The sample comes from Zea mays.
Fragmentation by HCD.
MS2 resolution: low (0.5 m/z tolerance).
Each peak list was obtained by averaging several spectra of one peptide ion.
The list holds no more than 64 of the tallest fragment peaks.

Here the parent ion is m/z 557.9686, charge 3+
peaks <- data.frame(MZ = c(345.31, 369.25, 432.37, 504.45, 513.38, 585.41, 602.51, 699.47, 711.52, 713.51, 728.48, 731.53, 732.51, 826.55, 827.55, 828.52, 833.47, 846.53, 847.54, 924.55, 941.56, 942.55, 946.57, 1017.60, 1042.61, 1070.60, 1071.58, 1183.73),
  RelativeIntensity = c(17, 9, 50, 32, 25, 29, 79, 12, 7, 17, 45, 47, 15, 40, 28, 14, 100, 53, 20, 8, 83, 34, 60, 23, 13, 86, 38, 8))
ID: DQIRVDVDEVASVVK (near certain, 99%)
Molecular formula: C71H122N20O26; Monoisotopic mass: 1670.8839 Da; Matched intensity: 67%; Bond coverage: 6 of 14; Residues whose order the peaks leave open: D1-R4, V5-V7, V10-A11, V13-K15
Annotated peaks: 345.31 = y3, 432.37 = y4, 513.38 = b4, 585.41 = b10^2 or y6-NH3, 602.51 = y6, 699.47 = a6, 713.51 = y7-H2O, 731.53 = y7, 732.51 = y7 isotope, 826.55 = b7, 846.53 = y8, 847.54 = y8 isotope, 924.55 = b8-NH3, 941.56 = b8, 942.55 = b8 isotope, 1042.61 = y10-H2O or a9, 1070.60 = b9, 1071.58 = b9 isotope